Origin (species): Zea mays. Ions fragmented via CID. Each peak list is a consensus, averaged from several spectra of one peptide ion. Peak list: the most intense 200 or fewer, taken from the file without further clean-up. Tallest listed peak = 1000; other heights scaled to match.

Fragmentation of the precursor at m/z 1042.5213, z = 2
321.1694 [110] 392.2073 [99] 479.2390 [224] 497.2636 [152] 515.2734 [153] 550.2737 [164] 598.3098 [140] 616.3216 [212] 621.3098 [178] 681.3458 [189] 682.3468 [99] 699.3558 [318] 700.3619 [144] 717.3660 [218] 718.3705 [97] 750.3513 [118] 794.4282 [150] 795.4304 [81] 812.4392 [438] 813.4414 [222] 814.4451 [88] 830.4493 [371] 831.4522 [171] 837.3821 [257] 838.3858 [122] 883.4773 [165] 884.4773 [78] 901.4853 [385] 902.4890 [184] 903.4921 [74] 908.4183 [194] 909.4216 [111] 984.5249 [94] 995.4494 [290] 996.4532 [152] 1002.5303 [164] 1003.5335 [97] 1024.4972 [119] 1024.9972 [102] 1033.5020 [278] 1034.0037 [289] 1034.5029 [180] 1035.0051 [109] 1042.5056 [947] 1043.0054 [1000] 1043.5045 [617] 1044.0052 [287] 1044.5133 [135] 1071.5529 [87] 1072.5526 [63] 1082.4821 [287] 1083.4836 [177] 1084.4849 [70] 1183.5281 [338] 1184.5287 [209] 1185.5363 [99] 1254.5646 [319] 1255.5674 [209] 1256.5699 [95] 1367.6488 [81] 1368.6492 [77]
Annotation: y3 +SSK 321.1694, y4 +A 392.2073, y5 +S 479.2390, y6 +A 550.2737, y7 +A 621.3098, y8 +E 750.3513, y9 +S 837.3821, y10 +A 908.4183, y11 +S 995.4494, y12 +S 1082.4821, y13 +T 1183.5281, y14 +A 1254.5646, y15 +L 1367.6488, b6 515.2734, b7 +T 616.3216, b8 +T 717.3660, b9 +L 830.4493, b10 +A 901.4853, b11 +T 1002.5303, b6-H2O 497.2636, b7-H2O 598.3098, b8-H2O 699.3558, b9-H2O 812.4392, b10-H2O 883.4773, b11-H2O 984.5249, b12-H2O 1071.5529, precursor-H2O++ 1033.5020, precursor++ 1042.5056, b8-H2O 13C 700.3619, b8 13C 718.3705, b9-H2O 13C 813.4414, b9-H2O 13C2 814.4451, b9 13C 831.4522, y9 13C 838.3858, b10-H2O 13C 884.4773, b10 13C 902.4890, b10 13C2 903.4921, y10 13C 909.4216, y11 13C 996.4532, b11 13C 1003.5335, precursor-H2O++ 13C 1034.0037, precursor-H2O++ 13C2 1034.5029, precursor-H2O++ 13C3 1035.0051, precursor++ 13C 1043.0054, precursor++ 13C2 1043.5045, precursor++ 13C3 1044.0052, b12-H2O 13C 1072.5526, y12 13C 1083.4836, y12 13C2 1084.4849, y13 13C 1184.5287, y13 13C2 1185.5363, y14 13C 1255.5674, y14 13C2 1256.5699, y15 13C 1368.6492
Possible sequences:
#1 AALTSATTLATSSASEAASASSK (prob. 0.99)
Mods: none
Formula: C84H146N24O37
Explained intensity: 93%